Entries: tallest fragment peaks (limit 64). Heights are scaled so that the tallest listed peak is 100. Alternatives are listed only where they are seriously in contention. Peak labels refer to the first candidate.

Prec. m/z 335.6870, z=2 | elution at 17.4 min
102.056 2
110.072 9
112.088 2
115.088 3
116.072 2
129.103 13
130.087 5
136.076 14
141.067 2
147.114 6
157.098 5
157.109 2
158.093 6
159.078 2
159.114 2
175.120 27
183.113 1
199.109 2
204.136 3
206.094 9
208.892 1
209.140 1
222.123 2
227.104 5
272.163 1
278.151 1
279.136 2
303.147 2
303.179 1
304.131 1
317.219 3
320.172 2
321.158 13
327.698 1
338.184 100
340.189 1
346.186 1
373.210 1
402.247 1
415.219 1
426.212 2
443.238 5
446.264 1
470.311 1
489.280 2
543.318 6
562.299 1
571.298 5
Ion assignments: y1 +R 175.120 | y3 +GN 346.186 | y4 +P 443.238 | y4^2+ 222.123 | y6 +GA 571.298 | b2 +VG 157.098 | y1-18 157.109 | y1-17 158.093 | y4-17 426.212 | a2 129.103 | immonium R-17 112.088
Candidates:
1. VGAPGNR (confidence 95%)
Molecular formula: C27H47N11O9
Calculated monoisotopic mass: 669.3558 Da
Precursor mass error: +5.4 ppm
Bond coverage: 5 of 6
Protein match: Uncharacterized protein (CAALFM_C108350CA, A0A1D8PEB8)
Location: 53-59
Observed mass: 669.359 Da

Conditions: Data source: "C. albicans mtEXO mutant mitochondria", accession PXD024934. Species sampled: Candida albicans. Recorded for this sample: material: isolated mitochondria; extract: FASP trypsin digest. The sample was digested using trypsin. Instrument and fragmentation method: LTQ Orbitrap Elite, HCD.